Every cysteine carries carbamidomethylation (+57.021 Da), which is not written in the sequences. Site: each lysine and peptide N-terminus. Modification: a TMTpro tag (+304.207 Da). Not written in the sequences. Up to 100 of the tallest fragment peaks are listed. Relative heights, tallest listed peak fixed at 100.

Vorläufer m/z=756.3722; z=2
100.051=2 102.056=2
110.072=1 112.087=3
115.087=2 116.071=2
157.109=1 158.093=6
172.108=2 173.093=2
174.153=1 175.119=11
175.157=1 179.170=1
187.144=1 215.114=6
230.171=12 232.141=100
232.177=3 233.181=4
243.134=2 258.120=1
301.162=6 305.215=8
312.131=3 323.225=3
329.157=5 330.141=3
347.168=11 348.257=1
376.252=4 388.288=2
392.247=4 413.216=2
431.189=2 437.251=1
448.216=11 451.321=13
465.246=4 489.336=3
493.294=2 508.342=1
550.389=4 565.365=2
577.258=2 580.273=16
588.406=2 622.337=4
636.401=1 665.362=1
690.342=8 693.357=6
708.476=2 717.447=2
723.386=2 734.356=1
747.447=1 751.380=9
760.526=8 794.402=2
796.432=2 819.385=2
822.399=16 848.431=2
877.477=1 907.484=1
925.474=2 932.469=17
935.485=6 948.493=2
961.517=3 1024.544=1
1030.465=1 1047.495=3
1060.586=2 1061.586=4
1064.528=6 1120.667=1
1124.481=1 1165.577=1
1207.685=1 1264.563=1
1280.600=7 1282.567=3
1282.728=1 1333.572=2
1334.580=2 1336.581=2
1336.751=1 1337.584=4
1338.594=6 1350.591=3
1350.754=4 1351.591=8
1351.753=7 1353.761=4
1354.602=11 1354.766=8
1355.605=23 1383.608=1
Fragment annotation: y(1) +R (175.119), y(2) +G (232.141), y(3) +N[Deamidated] (347.168), y(4) +T (448.216), y(5) +E (577.258), y(6) +L (690.342), y(7) +E (819.385), y(8) +L (932.469), y(9) +D (1047.495), b(1) +C (465.246), b(2) +D (580.273), b(3) +L (693.357), b(4) +E (822.399), b(5) +L (935.485), b(6) +E (1064.528), b(7) +T (1165.577), b(8) +N[Deamidated] (1280.600), y(1)-H2O (157.109), y(1)-NH3 (158.093), y(2)-NH3 (215.114), y(3)-H2O (329.157), y(3)-NH3 (330.141), y(4)-NH3 (431.189), y(9)-NH3 (1030.465), a(1) (437.251), a(3) (665.362), a(4) (794.402), a(5) (907.484), LE internal (243.134), immonium E (102.056), immonium R-NH3 (112.087), cleaved tag (305.215)
Match: CDLELETN[Deamidated]GR
Conf.: confident, 99%
Alternatives: none close
Precursor mass error: +2.7 ppm
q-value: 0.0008
Organism: Homo sapiens
Order not shown by the fragments: none

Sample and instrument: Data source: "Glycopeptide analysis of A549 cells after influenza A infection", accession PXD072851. The sample: organism: Homo sapiens; influenza A virus; strain: A549; material: cells; fraction: F13. Digestion: trypsin. Spectra were acquired by HCD fragmentation.